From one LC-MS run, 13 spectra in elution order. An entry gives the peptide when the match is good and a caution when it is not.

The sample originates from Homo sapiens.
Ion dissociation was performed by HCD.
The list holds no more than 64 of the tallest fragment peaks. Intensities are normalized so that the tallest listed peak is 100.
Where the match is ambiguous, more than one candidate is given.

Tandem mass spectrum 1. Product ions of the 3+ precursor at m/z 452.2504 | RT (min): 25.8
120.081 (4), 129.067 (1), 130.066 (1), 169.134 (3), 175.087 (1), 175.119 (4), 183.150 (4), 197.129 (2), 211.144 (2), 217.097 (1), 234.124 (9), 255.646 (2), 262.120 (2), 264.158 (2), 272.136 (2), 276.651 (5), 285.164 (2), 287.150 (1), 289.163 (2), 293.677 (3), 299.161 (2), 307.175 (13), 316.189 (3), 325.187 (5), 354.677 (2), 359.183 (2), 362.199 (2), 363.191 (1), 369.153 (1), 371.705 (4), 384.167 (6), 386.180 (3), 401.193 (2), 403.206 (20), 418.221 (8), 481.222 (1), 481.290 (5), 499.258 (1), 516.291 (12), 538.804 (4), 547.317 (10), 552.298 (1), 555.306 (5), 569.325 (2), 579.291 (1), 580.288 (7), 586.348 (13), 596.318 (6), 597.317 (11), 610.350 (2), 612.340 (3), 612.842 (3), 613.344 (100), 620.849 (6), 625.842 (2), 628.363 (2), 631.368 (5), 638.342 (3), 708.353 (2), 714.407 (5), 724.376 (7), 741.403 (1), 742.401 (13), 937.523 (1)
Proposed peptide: NFRPVQPLNNR
Est. probability: 99%
Not ruled out: n/a
Peak identities: [(120.081, "immonium F"), (169.134, "int(PV-CO)"), (175.119, "y1"), (183.150, "int(PL-CO)"), (197.129, "int(PV)"), (211.144, "int(PL)"), (234.124, "a2"), (262.120, "b2"), (272.136, "y2-NH3"), (289.163, "y2"), (299.161, "b5-NH3²⁺"), (307.175, "y5²⁺"), (325.187, "int(PVQ)"), (363.191, "b6-NH3²⁺"), (371.705, "b6²⁺"), (386.180, "y3-NH3"), (401.193, "b3-NH3"), (403.206, "y3"), (418.221, "b3"), (481.290, "int(RPVQ)"), (516.291, "y4"), (538.804, "y9-NH3²⁺"), (547.317, "y9²⁺"), (596.318, "y5-NH3"), (597.317, "b5-NH3"), (612.340, "y10-NH3²⁺"), (612.842, "y10-NH3²⁺ M+1"), (613.344, "y5"), (620.849, "y10²⁺"), (714.407, "a6"), (741.403, "y6"), (742.401, "b6"), (937.523, "y8")]

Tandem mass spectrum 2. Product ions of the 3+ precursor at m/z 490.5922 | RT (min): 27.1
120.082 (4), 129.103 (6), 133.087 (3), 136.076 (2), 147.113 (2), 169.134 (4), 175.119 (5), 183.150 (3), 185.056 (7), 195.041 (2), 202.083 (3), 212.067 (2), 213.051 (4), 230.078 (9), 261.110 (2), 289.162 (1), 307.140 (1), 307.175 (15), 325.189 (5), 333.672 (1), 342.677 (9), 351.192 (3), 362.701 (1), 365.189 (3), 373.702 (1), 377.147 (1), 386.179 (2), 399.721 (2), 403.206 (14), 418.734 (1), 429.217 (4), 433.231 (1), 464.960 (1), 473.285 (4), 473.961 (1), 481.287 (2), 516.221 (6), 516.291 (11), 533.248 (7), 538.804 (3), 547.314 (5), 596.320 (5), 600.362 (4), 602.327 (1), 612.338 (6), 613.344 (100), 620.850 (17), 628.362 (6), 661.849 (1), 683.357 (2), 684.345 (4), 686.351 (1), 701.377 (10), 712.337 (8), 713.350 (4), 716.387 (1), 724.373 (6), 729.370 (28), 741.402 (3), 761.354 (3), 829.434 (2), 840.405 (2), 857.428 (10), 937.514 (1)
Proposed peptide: DNFRPVQPLNNR
Est. probability: 99%
Not ruled out: n/a
Peak identities: [(120.082, "immonium F"), (175.119, "y1"), (202.083, "a2"), (212.067, "b2-H2O"), (213.051, "b2-NH3"), (230.078, "b2"), (289.162, "y2"), (307.140, "b5-NH3²⁺"), (307.175, "y5²⁺"), (325.189, "int(PVQ)"), (365.189, "b6²⁺"), (377.147, "b3"), (386.179, "y3-NH3"), (403.206, "y3"), (429.217, "b7²⁺"), (481.287, "int(RPVQ)"), (516.221, "b4-NH3"), (516.291, "y4"), (533.248, "b4"), (538.804, "y9-NH3²⁺"), (547.314, "y9²⁺"), (596.320, "y5-NH3"), (612.338, "y10-NH3²⁺"), (613.344, "y5"), (620.850, "y10²⁺"), (701.377, "a6"), (712.337, "b6-NH3"), (724.373, "y6-NH3"), (729.370, "b6"), (741.402, "y6"), (829.434, "a7"), (840.405, "b7-NH3"), (857.428, "b7")]

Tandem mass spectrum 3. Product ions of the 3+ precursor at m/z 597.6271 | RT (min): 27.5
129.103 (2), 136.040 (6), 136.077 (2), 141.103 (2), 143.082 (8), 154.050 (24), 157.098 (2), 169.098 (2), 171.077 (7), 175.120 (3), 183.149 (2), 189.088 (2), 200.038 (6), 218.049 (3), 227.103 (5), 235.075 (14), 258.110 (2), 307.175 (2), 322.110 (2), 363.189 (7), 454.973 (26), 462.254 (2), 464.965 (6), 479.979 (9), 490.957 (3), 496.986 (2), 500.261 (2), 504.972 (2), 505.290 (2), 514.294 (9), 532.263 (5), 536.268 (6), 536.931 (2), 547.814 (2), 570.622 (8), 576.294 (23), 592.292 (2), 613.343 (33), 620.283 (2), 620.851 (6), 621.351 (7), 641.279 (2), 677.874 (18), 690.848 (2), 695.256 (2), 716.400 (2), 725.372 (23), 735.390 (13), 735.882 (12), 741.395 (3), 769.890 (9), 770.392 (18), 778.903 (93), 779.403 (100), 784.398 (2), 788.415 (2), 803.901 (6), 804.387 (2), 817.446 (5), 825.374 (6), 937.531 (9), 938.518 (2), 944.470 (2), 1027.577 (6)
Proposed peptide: SM[Oxidation]SDNFRPVQPLNNR
Est. probability: 99%
Not ruled out: n/a
Peak identities: [(171.077, "b2-CH4SO"), (175.120, "y1"), (235.075, "b2"), (258.110, "b3-CH4SO"), (307.175, "y5²⁺"), (322.110, "b3"), (576.294, "precursor-CH4SO³⁺"), (613.343, "y5"), (620.851, "y10²⁺"), (621.351, "y10²⁺ M+1"), (677.874, "y11²⁺"), (735.390, "y12²⁺"), (741.395, "y6"), (769.890, "y13-H2O²⁺"), (770.392, "y13-NH3²⁺"), (778.903, "y13²⁺"), (779.403, "y13²⁺ M+1"), (937.531, "y8")]

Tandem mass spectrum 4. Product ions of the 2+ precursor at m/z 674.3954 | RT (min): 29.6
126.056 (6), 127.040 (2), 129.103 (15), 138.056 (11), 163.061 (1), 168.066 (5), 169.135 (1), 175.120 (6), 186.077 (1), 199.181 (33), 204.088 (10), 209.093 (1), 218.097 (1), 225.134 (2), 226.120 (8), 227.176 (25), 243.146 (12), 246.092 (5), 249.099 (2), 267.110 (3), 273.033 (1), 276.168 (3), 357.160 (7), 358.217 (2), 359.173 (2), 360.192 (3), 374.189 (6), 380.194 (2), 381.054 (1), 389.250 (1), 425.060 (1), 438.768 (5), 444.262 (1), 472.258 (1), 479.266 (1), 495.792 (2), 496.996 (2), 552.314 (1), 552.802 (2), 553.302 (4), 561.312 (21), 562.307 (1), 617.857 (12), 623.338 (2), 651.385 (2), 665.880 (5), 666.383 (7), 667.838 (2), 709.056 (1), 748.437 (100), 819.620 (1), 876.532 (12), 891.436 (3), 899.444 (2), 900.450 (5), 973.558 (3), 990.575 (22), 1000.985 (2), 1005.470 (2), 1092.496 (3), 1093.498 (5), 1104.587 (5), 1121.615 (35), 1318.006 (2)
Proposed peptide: IIMNKPVYITR
Est. probability: 99%
Not ruled out: n/a
Peak identities: [(175.120, "y1"), (199.181, "a2"), (218.097, "int(MN-CO)"), (227.176, "b2"), (243.146, "int(NK)"), (246.092, "int(MN)"), (276.168, "y2"), (358.217, "b3"), (359.173, "int(IMN)"), (360.192, "int(PVY)"), (374.189, "int(MNK)"), (389.250, "y3"), (438.768, "y7²⁺"), (444.262, "a4"), (472.258, "b4"), (495.792, "y8²⁺"), (552.314, "y4"), (552.802, "y9-NH3²⁺"), (561.312, "y9²⁺"), (617.857, "y10²⁺"), (651.385, "y5"), (665.880, "precursor-NH3²⁺"), (666.383, "precursor-NH3²⁺ M+1"), (748.437, "y6"), (876.532, "y7"), (973.558, "y8-NH3"), (990.575, "y8"), (1104.587, "y9-NH3"), (1121.615, "y9")]

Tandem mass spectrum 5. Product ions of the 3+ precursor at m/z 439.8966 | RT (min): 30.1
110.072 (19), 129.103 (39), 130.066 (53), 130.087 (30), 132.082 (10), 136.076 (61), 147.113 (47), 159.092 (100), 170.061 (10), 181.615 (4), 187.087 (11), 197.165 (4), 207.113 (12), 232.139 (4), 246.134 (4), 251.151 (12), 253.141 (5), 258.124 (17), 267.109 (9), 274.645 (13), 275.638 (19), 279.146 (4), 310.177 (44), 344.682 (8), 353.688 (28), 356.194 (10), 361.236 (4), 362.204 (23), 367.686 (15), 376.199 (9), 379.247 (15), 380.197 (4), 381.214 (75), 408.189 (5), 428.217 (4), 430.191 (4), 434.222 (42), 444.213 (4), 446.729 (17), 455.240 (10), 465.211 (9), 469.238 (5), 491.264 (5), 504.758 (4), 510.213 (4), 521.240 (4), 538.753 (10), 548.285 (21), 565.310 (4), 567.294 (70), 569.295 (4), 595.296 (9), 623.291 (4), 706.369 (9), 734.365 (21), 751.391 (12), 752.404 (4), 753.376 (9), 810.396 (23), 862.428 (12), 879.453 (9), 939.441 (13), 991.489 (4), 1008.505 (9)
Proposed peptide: KIHEGWWAYK
Est. probability: 99%
Not ruled out: n/a
Peak identities: [(110.072, "immonium H"), (129.103, "y1-H2O"), (130.087, "y1-NH3"), (136.076, "immonium Y"), (147.113, "y1"), (159.092, "immonium W"), (181.615, "b3-NH3²⁺"), (246.134, "b4-NH3²⁺"), (251.151, "int(IH)"), (258.124, "int(WA)"), (267.109, "int(HE)"), (274.645, "b5-NH3²⁺"), (275.638, "y4-NH3²⁺"), (310.177, "y2"), (361.236, "b3-H2O"), (367.686, "b6-NH3²⁺"), (376.199, "b6²⁺"), (379.247, "b3"), (380.197, "int(IHE)"), (381.214, "y3"), (430.191, "int(GWW)"), (434.222, "precursor-NH3³⁺"), (469.238, "b7²⁺"), (491.264, "b4-NH3"), (504.758, "b8²⁺"), (510.213, "int(HEGW)"), (538.753, "y8²⁺"), (548.285, "b5-NH3"), (565.310, "b5"), (567.294, "y4"), (595.296, "y9²⁺"), (734.365, "b6-NH3"), (751.391, "b6"), (753.376, "y5"), (810.396, "y6"), (939.441, "y7"), (991.489, "b8-NH3"), (1008.505, "b8")]

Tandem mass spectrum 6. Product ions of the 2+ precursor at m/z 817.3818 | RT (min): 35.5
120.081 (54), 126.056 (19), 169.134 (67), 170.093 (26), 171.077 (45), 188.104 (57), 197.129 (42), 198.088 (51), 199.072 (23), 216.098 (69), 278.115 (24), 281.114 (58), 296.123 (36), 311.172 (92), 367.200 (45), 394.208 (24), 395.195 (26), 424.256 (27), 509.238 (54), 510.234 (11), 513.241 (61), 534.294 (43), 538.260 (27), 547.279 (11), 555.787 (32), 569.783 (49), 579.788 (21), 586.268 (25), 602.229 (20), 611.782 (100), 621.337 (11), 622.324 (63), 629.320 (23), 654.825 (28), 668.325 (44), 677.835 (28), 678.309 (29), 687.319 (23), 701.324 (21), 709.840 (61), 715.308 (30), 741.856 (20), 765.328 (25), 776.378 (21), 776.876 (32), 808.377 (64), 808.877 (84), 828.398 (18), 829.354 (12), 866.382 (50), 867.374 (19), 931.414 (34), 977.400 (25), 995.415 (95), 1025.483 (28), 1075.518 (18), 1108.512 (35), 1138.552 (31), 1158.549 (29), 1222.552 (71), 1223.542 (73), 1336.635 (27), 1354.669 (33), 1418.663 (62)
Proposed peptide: QSPVNIETSHM[Oxidation]IFD
Est. probability: 99%
Not ruled out: n/a
Peak identities: [(120.081, "immonium F"), (169.134, "int(PV-CO)"), (188.104, "a2"), (197.129, "int(PV)"), (198.088, "b2-H2O"), (199.072, "b2-NH3"), (216.098, "b2"), (281.114, "y2"), (296.123, "b3-NH3"), (311.172, "int(PVN)"), (394.208, "b4-H2O"), (395.195, "b4-NH3"), (424.256, "int(PVNI)"), (509.238, "b5-NH3"), (538.260, "b10-H2O²⁺"), (547.279, "b10²⁺"), (611.782, "y10²⁺"), (621.337, "b6-H2O"), (622.324, "b6-NH3"), (668.325, "b12-H2O²⁺"), (678.309, "y5"), (701.324, "y12-NH3²⁺"), (709.840, "y12²⁺"), (741.856, "b13-H2O²⁺"), (765.328, "y6"), (808.377, "precursor-H2O²⁺"), (808.877, "precursor-NH3²⁺"), (866.382, "y7"), (977.400, "y8-H2O"), (995.415, "y8"), (1075.518, "b10-H2O"), (1108.512, "y9"), (1158.549, "y10-CH4SO"), (1222.552, "y10"), (1223.542, "b11-NH3"), (1336.635, "b12-NH3"), (1354.669, "y12-CH4SO"), (1418.663, "y12")]

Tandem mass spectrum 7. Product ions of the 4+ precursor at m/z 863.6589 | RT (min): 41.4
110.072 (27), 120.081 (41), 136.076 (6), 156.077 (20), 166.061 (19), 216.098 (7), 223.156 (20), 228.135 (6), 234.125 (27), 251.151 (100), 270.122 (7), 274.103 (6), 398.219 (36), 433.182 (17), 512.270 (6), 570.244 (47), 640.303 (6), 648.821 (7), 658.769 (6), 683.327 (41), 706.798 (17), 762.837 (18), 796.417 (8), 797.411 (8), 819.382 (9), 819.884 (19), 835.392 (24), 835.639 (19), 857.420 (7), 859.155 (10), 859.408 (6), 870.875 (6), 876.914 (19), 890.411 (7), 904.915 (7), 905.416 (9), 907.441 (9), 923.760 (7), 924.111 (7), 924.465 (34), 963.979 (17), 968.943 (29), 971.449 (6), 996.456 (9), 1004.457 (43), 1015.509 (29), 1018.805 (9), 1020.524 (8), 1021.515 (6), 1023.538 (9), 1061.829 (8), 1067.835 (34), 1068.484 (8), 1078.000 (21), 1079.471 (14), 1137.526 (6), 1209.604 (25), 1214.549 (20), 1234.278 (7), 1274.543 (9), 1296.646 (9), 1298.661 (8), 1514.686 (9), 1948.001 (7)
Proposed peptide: LHFGSEDSQGSEHLLNGQAFSGEVQLIHYNH as its M+1 isotope
Est. probability: 90%
Not ruled out: n/a
Peak identities: [(110.072, "immonium H"), (120.081, "immonium F"), (136.076, "immonium Y"), (156.077, "y1"), (216.098, "int(SQ)"), (223.156, "a2"), (228.135, "int(LN)"), (251.151, "b2"), (270.122, "y2"), (274.103, "int(GSE)"), (398.219, "b3"), (433.182, "y3"), (512.270, "y8²⁺"), (570.244, "y4"), (640.303, "y11-NH3²⁺"), (648.821, "y11²⁺"), (683.327, "y5"), (762.837, "b14²⁺"), (796.417, "y6"), (819.382, "b15²⁺"), (819.884, "b15²⁺ M+1"), (859.155, "precursor-NH3⁴⁺"), (859.408, "precursor-NH3⁴⁺ M+1"), (904.915, "b17²⁺"), (905.416, "b17²⁺ M+1"), (907.441, "y16²⁺"), (924.465, "y7"), (963.979, "y17²⁺"), (968.943, "b18²⁺"), (1004.457, "b19²⁺"), (1020.524, "y18²⁺"), (1023.538, "y8"), (1078.000, "b20²⁺"), (1209.604, "y10"), (1214.549, "b23²⁺"), (1274.543, "b12"), (1296.646, "y11")]

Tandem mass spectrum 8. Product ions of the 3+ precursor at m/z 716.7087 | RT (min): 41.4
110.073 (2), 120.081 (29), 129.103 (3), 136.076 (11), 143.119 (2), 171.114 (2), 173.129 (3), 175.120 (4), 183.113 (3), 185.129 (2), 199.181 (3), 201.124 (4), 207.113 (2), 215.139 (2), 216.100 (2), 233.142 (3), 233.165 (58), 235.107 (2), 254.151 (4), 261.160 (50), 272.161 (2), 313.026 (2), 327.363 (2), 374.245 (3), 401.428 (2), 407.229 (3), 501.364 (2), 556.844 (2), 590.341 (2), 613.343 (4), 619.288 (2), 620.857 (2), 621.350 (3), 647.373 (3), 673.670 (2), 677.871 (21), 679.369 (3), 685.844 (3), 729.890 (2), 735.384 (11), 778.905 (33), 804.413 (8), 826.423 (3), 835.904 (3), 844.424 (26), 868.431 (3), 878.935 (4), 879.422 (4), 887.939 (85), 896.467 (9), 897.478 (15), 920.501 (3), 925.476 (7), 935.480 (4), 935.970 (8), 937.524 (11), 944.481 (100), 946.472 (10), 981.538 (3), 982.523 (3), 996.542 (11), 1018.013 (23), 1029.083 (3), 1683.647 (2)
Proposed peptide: IFLSMSDNFRPVQPLNNR
Est. probability: 99%
Not ruled out: n/a
Peak identities: [(120.081, "immonium F"), (173.129, "int(LS-CO)"), (175.120, "y1"), (183.113, "int(LS-H2O)"), (201.124, "int(LS)"), (233.165, "a2"), (261.160, "b2"), (374.245, "b3"), (613.343, "y5"), (620.857, "y10²⁺"), (677.871, "y11²⁺"), (735.384, "y12²⁺"), (778.905, "y13²⁺"), (835.904, "y14-NH3²⁺"), (844.424, "y14²⁺"), (878.935, "y15-H2O²⁺"), (879.422, "y15-NH3²⁺"), (887.939, "y15²⁺"), (920.501, "y8-NH3"), (935.480, "y16-H2O²⁺"), (935.970, "y16-NH3²⁺"), (937.524, "y8"), (944.481, "y16²⁺"), (1018.013, "y17²⁺")]

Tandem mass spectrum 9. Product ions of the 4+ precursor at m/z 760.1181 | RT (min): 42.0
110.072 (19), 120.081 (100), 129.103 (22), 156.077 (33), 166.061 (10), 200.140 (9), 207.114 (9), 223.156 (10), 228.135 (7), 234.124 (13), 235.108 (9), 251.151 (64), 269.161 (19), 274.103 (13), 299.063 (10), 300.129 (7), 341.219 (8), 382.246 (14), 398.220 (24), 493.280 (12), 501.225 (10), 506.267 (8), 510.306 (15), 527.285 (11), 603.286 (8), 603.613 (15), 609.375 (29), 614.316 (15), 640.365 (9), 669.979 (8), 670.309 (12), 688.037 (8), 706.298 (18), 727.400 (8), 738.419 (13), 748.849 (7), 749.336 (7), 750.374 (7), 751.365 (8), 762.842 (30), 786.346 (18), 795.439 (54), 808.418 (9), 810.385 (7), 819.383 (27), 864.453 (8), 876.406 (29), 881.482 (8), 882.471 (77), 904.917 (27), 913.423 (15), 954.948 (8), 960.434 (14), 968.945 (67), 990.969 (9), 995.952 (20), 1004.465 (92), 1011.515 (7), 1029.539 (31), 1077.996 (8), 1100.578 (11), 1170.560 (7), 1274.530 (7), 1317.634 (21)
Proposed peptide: LHFGSEDSQGSEHLLNGQAFSGEVQLIH as its M+1 isotope
Est. probability: 90%
Not ruled out: n/a
Peak identities: [(110.072, "immonium H"), (120.081, "immonium F"), (156.077, "y1"), (200.140, "int(LN-CO)"), (207.114, "int(FS-CO)"), (223.156, "a2"), (228.135, "int(LN)"), (235.108, "int(FS)"), (251.151, "b2"), (269.161, "y2"), (274.103, "int(GSE)"), (300.129, "int(NGQ)"), (341.219, "int(LLN)"), (382.246, "y3"), (398.220, "b3"), (493.280, "y4-NH3"), (501.225, "b9²⁺"), (506.267, "y9-H2O²⁺"), (510.306, "y4"), (603.613, "b17³⁺"), (609.375, "y5"), (669.979, "b19³⁺"), (670.309, "b19³⁺ M+1"), (706.298, "b13²⁺"), (738.419, "y6"), (762.842, "b14²⁺"), (786.346, "b7"), (795.439, "y7"), (810.385, "b15-H2O²⁺"), (819.383, "b15²⁺"), (864.453, "y8-H2O"), (876.406, "b16²⁺"), (882.471, "y8"), (904.917, "b17²⁺"), (960.434, "b18-NH3²⁺"), (968.945, "b18²⁺"), (995.952, "b19-NH3²⁺"), (1004.465, "b19²⁺"), (1029.539, "y9"), (1077.996, "b20²⁺"), (1100.578, "y10"), (1274.530, "b12")]

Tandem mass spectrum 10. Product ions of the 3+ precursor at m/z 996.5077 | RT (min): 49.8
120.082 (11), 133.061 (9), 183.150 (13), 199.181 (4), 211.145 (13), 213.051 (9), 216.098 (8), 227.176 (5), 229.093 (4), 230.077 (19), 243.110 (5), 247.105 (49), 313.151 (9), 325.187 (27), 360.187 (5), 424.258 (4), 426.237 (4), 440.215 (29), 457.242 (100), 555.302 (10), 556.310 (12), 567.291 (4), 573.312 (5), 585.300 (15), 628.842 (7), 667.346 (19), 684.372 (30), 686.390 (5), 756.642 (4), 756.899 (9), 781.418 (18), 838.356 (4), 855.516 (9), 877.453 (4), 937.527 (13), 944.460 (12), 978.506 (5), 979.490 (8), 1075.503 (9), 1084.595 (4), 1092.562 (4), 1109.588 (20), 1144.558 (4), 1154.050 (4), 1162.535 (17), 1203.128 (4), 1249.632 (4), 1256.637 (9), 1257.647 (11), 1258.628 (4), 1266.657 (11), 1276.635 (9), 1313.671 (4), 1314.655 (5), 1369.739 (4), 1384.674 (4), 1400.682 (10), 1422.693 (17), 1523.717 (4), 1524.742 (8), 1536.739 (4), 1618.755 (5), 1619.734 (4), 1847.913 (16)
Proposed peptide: LLSQNQPSQIFLSMSDNFRPVQPLNN
Est. probability: 99%
Not ruled out: n/a
Peak identities: [(120.082, "immonium F"), (133.061, "y1"), (183.150, "int(PL-CO)"), (199.181, "a2"), (211.145, "int(PL)"), (216.098, "int(SQ)"), (227.176, "b2"), (229.093, "y2-H2O"), (230.077, "y2-NH3"), (243.110, "int(QN)"), (247.105, "y2"), (313.151, "int(QPS)"), (325.187, "int(PVQ)"), (360.187, "y3"), (424.258, "b4-H2O"), (426.237, "int(PSQI)"), (440.215, "y4-NH3"), (457.242, "y4"), (556.310, "b5"), (585.300, "y5"), (667.346, "b6-NH3"), (684.372, "b6"), (686.390, "int(PSQIFL)"), (781.418, "b7"), (937.527, "y8"), (978.506, "b9-H2O"), (979.490, "b9-NH3"), (1084.595, "y9"), (1092.562, "b10-NH3"), (1109.588, "b10"), (1257.647, "b22-NH3²⁺"), (1313.671, "y11"), (1314.655, "b23²⁺"), (1369.739, "b12"), (1400.682, "y12"), (1618.755, "y14")]

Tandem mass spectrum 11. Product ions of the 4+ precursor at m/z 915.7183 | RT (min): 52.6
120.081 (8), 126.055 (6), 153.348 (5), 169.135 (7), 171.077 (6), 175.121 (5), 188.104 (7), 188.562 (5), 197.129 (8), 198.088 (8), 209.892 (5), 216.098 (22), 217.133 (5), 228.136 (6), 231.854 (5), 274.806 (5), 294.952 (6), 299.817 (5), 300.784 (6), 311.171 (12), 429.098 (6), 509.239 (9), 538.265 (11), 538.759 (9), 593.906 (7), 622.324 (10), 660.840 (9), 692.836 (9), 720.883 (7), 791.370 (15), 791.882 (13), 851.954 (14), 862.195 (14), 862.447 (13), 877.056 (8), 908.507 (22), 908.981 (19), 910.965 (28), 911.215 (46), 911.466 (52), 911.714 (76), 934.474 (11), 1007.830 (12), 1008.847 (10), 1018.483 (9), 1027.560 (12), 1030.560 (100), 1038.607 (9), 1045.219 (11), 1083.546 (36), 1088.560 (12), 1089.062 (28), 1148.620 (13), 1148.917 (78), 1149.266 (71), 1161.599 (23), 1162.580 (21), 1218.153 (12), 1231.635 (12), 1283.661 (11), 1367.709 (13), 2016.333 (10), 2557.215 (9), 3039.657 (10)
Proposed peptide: QSPVNIETSHMIFDPFLTPLRINTGGRKVSGTM[Oxidation]
Est. probability: 55%
Not ruled out: another sequence or form (prob. 45%)
Peak identities: [(120.081, "immonium F"), (188.104, "a2"), (198.088, "b2-H2O"), (216.098, "b2"), (509.239, "b5-NH3"), (538.265, "b10-H2O²⁺"), (538.759, "b10-NH3²⁺"), (622.324, "b6-NH3"), (791.370, "b14-H2O²⁺"), (908.981, "y17²⁺"), (911.215, "precursor-H2O⁴⁺"), (911.466, "precursor-NH3⁴⁺"), (911.714, "precursor-NH3⁴⁺ M+1"), (1007.830, "y27³⁺"), (1083.546, "y29³⁺"), (1088.560, "y20²⁺"), (1089.062, "y20²⁺ M+1"), (1148.917, "y31³⁺"), (1367.709, "b24-H2O²⁺")]

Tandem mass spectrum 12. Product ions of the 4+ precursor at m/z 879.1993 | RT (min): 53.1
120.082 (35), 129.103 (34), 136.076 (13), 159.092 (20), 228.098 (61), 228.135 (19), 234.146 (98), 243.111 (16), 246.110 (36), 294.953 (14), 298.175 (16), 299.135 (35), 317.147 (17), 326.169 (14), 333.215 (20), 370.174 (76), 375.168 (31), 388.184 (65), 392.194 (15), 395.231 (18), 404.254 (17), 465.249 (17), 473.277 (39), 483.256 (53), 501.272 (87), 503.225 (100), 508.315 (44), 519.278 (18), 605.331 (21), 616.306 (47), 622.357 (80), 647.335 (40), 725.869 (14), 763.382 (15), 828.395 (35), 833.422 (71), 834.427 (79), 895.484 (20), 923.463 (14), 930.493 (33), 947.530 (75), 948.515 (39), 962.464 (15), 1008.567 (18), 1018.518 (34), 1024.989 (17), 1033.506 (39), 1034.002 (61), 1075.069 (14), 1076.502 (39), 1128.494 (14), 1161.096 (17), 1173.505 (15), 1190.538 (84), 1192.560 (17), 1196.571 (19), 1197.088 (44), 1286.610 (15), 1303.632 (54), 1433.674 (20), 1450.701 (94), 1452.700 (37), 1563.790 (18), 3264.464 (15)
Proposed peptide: SSAAALPSPILNPDIPYNQLFINNEWQDAVSK as its M+1 isotope
Est. probability: 85%
Not ruled out: another sequence or form (prob. 15%)
Peak identities: [(120.082, "immonium F"), (129.103, "y1-H2O"), (136.076, "immonium Y"), (159.092, "immonium W"), (228.098, "b3-H2O"), (228.135, "int(LN)"), (234.146, "y2"), (243.111, "int(NQ)"), (246.110, "b3"), (298.175, "int(LPS)"), (299.135, "b4-H2O"), (317.147, "b4"), (333.215, "y3"), (370.174, "b5-H2O"), (375.168, "int(PYN)"), (388.184, "b5"), (395.231, "int(LPSP)"), (404.254, "y4"), (473.277, "a6"), (483.256, "b6-H2O"), (501.272, "b6"), (503.225, "int(PYNQ)"), (508.315, "int(PSPIL)"), (519.278, "y5"), (622.357, "int(PSPILN)"), (647.335, "y6"), (763.382, "int(PYNQLF)"), (833.422, "y7"), (834.427, "y7 M+1"), (895.484, "b10"), (962.464, "y8"), (1008.567, "b11"), (1024.989, "y17-NH3²⁺"), (1033.506, "y17²⁺"), (1034.002, "y17²⁺ M+1"), (1076.502, "y9"), (1173.505, "y10-NH3"), (1190.538, "y10"), (1286.610, "y11-NH3"), (1303.632, "y11"), (1433.674, "y12-NH3"), (1450.701, "y12"), (1563.790, "y13")]

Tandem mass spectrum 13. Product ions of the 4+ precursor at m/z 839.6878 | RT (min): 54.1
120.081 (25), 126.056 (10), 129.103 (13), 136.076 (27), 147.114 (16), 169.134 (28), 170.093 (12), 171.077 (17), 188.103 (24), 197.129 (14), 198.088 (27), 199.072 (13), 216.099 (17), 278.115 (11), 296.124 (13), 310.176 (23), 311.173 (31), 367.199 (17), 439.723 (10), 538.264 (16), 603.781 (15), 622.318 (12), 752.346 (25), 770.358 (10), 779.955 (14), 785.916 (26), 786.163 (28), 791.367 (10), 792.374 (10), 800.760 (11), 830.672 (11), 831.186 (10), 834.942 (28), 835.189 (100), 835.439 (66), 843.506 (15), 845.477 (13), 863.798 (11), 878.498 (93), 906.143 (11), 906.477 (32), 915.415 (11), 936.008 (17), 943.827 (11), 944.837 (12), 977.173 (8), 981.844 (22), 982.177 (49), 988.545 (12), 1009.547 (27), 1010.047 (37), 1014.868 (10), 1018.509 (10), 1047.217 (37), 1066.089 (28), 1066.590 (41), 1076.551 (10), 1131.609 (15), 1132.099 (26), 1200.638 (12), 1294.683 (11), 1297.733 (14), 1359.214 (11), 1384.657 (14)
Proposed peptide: QSPVN[Deamidated]IETSHMIFDPFLTPLRINTGGRKVS
Est. probability: 55%
Not ruled out: QSPVNIETSHMIFDPFLTPLRINTGGRKVS as its M+1 isotope (prob. 25%); Q[Deamidated]SPVNIETSHMIFDPFLTPLRINTGGRKVS (prob. 10%)
Peak identities, taking the likeliest candidate: [(120.081, "immonium F"), (878.498, "y16²⁺"), (936.008, "y17²⁺"), (943.827, "y25³⁺"), (982.177, "y26³⁺"), (1009.547, "y18²⁺"), (1010.047, "y18²⁺ M+1"), (1066.089, "y19²⁺"), (1066.590, "y19²⁺ M+1"), (1076.551, "y29³⁺"), (1131.609, "y20²⁺")]